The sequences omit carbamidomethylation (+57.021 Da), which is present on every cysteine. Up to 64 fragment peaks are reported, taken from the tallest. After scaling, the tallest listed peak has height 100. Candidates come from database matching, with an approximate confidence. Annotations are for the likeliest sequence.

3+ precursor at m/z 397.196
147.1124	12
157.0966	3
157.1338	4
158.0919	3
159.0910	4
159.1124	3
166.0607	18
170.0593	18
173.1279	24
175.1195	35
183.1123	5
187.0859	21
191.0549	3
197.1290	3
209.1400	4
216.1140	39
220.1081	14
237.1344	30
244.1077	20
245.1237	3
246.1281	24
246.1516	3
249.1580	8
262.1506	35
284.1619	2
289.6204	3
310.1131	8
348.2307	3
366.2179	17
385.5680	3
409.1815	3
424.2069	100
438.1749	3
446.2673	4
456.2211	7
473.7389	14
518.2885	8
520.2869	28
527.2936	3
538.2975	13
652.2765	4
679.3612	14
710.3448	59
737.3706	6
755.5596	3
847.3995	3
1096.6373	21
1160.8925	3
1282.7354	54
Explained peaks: 175.1195 (y1 +R) | 262.1506 (y2 +S) | 538.2975 (y4 +LY) | 710.3448 (y6 +GD) | 847.3995 (y7 +H) | 424.2069 (y7 2+) | 473.7389 (y8 2+ +V) | 244.1077 (b2 +GW) | 652.2765 (b6) | 158.0919 (y1-NH3) | 245.1237 (y2-NH3) | 520.2869 (y4-H2O) | 216.1140 (a2) | 209.1400 (internal VH-CO) | 237.1344 (internal VH) | 310.1131 (internal HGD) | 409.1815 (internal VHGD) | 159.0910 (Imm-W)
Best hit: GWVHGDLYSR
Probability: 99%
Mods: none
Chemical formula: C54H76N16O15
Monoisotopic mass: 1188.5676 Da
Intensity explained: 56%
Bond coverage: 6 of 9
Observed mass: 1188.566 Da

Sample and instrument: The biological source of the sample is Caenorhabditis elegans. Sample conditions: material: whole worm lysate, RNA bait pulldown; time: gravid adult; medium: NGM plates with E. coli HB101. The peptides result from digestion with trypsin. Acquisition was done on Q Exactive. The software merged each recognised isotope cluster into one peak at charge 1.